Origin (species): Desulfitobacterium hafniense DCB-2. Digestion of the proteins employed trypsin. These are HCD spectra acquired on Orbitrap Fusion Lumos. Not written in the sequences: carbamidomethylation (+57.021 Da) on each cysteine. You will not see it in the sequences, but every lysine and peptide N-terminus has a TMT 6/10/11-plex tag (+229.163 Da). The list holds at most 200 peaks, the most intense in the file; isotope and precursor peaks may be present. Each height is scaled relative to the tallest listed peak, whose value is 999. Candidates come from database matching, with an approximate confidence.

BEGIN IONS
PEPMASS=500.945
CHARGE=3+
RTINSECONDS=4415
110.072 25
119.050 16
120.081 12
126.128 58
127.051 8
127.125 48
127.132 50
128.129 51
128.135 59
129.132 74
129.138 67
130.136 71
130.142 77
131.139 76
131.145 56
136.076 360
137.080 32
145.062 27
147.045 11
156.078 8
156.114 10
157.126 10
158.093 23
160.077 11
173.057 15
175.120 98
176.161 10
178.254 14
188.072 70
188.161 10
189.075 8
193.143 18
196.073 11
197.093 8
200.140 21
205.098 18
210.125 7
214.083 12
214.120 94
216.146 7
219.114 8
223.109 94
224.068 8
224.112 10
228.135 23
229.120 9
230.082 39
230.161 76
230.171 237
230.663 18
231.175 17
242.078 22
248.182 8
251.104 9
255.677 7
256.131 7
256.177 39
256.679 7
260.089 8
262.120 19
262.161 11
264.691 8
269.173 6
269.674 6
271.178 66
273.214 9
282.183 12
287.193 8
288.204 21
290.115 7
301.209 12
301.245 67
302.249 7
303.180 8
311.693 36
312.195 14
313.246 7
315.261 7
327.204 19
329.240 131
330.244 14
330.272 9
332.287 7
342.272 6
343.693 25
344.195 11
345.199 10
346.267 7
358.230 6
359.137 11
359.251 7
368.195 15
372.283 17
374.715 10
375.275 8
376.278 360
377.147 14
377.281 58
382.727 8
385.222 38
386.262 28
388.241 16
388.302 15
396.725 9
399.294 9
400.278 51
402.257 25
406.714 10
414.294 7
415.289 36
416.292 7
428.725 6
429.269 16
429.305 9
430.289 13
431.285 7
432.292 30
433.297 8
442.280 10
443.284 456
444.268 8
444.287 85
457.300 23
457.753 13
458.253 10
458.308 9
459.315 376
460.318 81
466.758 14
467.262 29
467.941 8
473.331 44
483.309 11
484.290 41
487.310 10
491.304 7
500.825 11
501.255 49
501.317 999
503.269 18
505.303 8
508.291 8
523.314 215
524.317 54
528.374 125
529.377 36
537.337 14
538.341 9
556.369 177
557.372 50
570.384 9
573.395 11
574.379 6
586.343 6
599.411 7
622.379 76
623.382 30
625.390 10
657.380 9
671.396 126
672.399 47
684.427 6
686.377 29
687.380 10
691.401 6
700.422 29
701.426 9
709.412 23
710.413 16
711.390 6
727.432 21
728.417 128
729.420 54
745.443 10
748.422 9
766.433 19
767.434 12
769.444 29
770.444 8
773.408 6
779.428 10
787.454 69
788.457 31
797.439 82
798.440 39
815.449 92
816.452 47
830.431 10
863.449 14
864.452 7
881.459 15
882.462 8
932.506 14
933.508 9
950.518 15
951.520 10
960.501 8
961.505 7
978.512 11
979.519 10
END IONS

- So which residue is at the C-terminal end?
  Lysine [K].

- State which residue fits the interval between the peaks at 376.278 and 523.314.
  The observed gap, 147.036, agrees with the residue mass of methionine (M) with oxidation, 147.035.

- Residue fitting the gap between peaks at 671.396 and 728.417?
  The separation is 57.021, consistent with glycine (G) at residue mass 57.021.

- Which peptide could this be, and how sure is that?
  VNIN(+0.98)GSYM(+15.99)K
Estimated probability: 99%

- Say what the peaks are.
  376.278 (y1); 523.314 (y2); 262.161 (y2(2+)); 686.377 (y3); 343.693 (y3(2+)); 773.408 (y4); 830.431 (y5); 329.240 (b1); 443.284 (b2); 556.369 (b3); 671.396 (b4); 728.417 (b5); 815.449 (b6); 978.512 (b7); 359.251 (y1-NH3); 459.315 (y2-CH4SO); 505.303 (y2-H2O); 230.161 (y2-CH4SO(2+)); 622.379 (y3-CH4SO); 311.693 (y3-CH4SO(2+)); 709.412 (y4-CH4SO); 766.433 (y5-CH4SO); 406.714 (y5-H2O(2+)); 881.459 (y6-CH4SO); 711.390 (b5-NH3); 797.439 (b6-H2O); 960.501 (b7-H2O); 301.245 (a1); 415.289 (a2); 528.374 (a3); 700.422 (a5); 787.454 (a6); 950.518 (a7); 127.051 (internal GS-H2O); 145.062 (internal GS); 173.057 (internal N(+0.98)G); 200.140 (internal NI-CO); 223.109 (internal SY-CO); 228.135 (internal NI); 229.120 (internal IN(+0.98)); 242.078 (internal N(+0.98)GS-H2O); 251.104 (internal SY); 260.089 (internal N(+0.98)GS); 136.076 (Imm-Y); 230.171 (intact tag); 126.128 (reporter ion); 127.125 (reporter ion); 127.132 (reporter ion); 128.129 (reporter ion); 128.135 (reporter ion); 129.132 (reporter ion); 129.138 (reporter ion); 130.136 (reporter ion); 130.142 (reporter ion); 131.139 (reporter ion); 131.145 (reporter ion); 137.080 (Imm-Y 13C); 224.112 (internal SY-CO 13C); 230.663 (y2-CH4SO(2+) 13C); 231.175 (intact tag 13C); 302.249 (a1 13C); 312.195 (y3-CH4SO(2+) 13C); 330.244 (b1 13C); 344.195 (y3(2+) 13C); 377.281 (y1 13C); 416.292 (a2 13C); 444.287 (b2 13C); 460.318 (y2-CH4SO 13C); 524.317 (y2 13C); 529.377 (a3 13C); 557.372 (b3 13C); 623.382 (y3-CH4SO 13C); 672.399 (b4 13C); 687.380 (y3 13C); 701.426 (a5 13C); 710.413 (y4-CH4SO 13C); 729.420 (b5 13C); 767.434 (y5-CH4SO 13C); 788.457 (a6 13C); 798.440 (b6-H2O 13C); 816.452 (b6 13C); 882.462 (y6-CH4SO 13C); 951.520 (a7 13C); 961.505 (b7-H2O 13C); 979.519 (b7 13C)

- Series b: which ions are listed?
  b1, b2, b3, b4, b5, b6 and b7.